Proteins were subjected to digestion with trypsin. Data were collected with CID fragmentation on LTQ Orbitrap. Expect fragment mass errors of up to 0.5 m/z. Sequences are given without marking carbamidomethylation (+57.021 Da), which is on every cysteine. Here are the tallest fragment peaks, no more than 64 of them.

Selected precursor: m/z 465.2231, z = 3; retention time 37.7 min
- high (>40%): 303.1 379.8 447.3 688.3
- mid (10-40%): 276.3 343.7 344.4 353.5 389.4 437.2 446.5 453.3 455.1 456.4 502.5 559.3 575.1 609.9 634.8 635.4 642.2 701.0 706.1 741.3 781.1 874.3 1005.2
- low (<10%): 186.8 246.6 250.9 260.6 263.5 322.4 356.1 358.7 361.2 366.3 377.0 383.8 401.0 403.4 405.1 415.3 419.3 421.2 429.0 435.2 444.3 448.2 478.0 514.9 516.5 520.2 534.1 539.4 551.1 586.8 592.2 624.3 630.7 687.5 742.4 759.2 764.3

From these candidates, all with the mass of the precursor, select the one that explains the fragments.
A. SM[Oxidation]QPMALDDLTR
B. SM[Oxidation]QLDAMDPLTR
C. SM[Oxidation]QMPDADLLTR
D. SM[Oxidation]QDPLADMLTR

D - SM[Oxidation]QDPLADMLTR. The number of matched b and y ions is 5 for A, 5 for B, 8 for C and 14 for D.

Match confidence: very strong
Assigned peaks:
y4²⁺ 260.6
y2 276.3
y6²⁺ 353.5
b7²⁺ 379.8
y3 389.4
b4 478.0
y9²⁺ 516.5
y4 520.2
b5 575.1
y5 635.4
b6 688.3
b7-H2O 741.3
b7-H2O 13C 742.4
b7 759.2
b8 874.3
b9 1005.2